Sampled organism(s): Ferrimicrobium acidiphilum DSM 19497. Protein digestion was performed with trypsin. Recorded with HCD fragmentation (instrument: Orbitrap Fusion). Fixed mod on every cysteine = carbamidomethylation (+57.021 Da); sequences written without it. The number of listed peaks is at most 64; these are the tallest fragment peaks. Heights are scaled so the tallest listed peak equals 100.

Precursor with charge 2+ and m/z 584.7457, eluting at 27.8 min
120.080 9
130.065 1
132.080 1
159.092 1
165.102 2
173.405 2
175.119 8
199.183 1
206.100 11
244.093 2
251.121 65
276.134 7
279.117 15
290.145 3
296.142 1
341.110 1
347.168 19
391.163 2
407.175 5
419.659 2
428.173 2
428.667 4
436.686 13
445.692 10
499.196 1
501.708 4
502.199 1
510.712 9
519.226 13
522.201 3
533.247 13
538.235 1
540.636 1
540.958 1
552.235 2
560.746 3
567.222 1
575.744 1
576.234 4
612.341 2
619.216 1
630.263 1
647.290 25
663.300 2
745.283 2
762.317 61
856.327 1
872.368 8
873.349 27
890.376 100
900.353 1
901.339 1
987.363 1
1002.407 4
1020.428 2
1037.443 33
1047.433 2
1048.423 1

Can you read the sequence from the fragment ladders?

A neutral mass of 1167.477 Da follows from the precursor at m/z 584.7457 with charge 2+.

y series from the C-terminal end, starting value H2O + H+ (19.018):
y1 175.119: +156.101 = R
y2 290.145: +115.026 = D
y3 347.168: +57.023 = G
y4 533.247: +186.079 = W
y5 647.290: +114.043 = N
y6 762.317: +115.027 = D
y7 890.376: +128.059 = Q
y8 1037.443: +147.067 = F
Gap from the last y ion to MH+: 131.04 = M

Take a proton (1.007) as the start and read the b series from the N-terminus:
b2 279.117: +278.110 = a gap, perhaps D + Y, or F + M
b3 407.175: +128.058 = Q
b4 522.201: +115.026 = D

MFQDNWGDR matches; calculated mass 1167.477 Da.

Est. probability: 99%
Explained peaks: immonium F 120.080 | immonium W 159.092 | y1 175.119 | internal-QD 244.093 | a2 251.121 | internal-FQ 276.134 | b2 279.117 | y2 290.145 | y3 347.168 | internal-FQD 391.163 | b3 407.175 | y7-18^2+ 436.686 | y7^2+ 445.692 | y8-17^2+ 510.712 | y8^2+ 519.226 | b4 522.201 | y4 533.247 | precursor-18^2+ 575.744 | precursor-17^2+ 576.234 | b5-17 619.216 | y5-17 630.263 | y5 647.290 | y6-17 745.283 | y6 762.317 | y7-18 872.368 | y7-17 873.349 | y7 890.376 | y8 1037.443